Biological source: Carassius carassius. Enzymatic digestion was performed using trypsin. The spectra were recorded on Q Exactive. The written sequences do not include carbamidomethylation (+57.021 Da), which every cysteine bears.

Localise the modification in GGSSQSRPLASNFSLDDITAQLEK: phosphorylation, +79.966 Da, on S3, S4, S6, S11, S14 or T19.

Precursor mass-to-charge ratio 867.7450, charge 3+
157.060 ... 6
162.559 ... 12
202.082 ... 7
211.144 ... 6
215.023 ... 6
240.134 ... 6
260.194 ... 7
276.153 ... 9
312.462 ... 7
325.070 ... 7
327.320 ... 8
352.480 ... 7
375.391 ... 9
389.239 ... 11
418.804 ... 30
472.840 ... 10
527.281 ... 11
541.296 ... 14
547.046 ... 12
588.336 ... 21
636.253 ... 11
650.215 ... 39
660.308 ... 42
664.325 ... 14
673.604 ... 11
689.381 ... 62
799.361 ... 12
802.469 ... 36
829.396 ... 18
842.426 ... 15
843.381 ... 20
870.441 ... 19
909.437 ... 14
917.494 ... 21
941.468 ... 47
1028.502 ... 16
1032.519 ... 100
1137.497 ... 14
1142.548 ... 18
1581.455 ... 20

S14 bears the modification, and the peptide is GGSSQSRPLASNFS(ph)LDDITAQLEK. What is seen for b11 at 1028.502 and b12 at 1142.548 fits S14 and does not fit S11. Modification at S14 explains y6 at 689.381, y7 at 802.469 and y9 at 1032.519; modification at T19 does not. b7 at 660.308, b9 at 870.441 and b10 at 941.468 can be matched with the modification on S14, but not with it on S6.

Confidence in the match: 0.99
Peaks accounted for: 276.153 = y2, 389.239 = y3, 588.336 = y5, 689.381 = y6, 802.469 = y7, 917.494 = y8, 1032.519 = y9, 202.082 = b3, 660.308 = b7, 870.441 = b9, 941.468 = b10, 1028.502 = b11, 1142.548 = b12, 211.144 = int(PL)